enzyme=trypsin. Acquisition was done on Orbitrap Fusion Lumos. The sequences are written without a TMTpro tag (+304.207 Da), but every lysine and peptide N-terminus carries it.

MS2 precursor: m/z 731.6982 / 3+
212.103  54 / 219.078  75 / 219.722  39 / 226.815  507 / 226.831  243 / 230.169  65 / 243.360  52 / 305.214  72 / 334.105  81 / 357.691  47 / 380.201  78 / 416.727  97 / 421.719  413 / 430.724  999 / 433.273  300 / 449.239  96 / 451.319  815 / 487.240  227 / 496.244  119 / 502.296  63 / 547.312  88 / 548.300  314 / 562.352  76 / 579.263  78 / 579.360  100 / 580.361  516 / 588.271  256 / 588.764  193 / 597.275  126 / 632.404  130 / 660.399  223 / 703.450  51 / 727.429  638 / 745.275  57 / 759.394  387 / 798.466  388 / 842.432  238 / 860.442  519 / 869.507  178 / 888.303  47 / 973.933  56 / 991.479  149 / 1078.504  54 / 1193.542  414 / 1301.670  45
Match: QS(+27.99)PNTMSDMAAFEK
Confidence: 90%
PTMs: formylation on S2; Theoretical neutral mass: 2192.0739 Da; Explained intensity: 54%; Bond coverage: 12 of 13; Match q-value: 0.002; Residues whose order the peaks leave open: P3-N4
Ions assigned:
mz,ion
212.103,int(PN)
219.078,int(MS)
305.214,intact tag
334.105,int(MSD)
433.273,b1
451.319,y1
548.300,b2
562.352,y2-H2O
580.361,y2
727.429,y3
759.394,b4
798.466,y4
842.432,b5-H2O
860.442,b5
869.507,y5
991.479,b6
1078.504,b7
1193.542,b8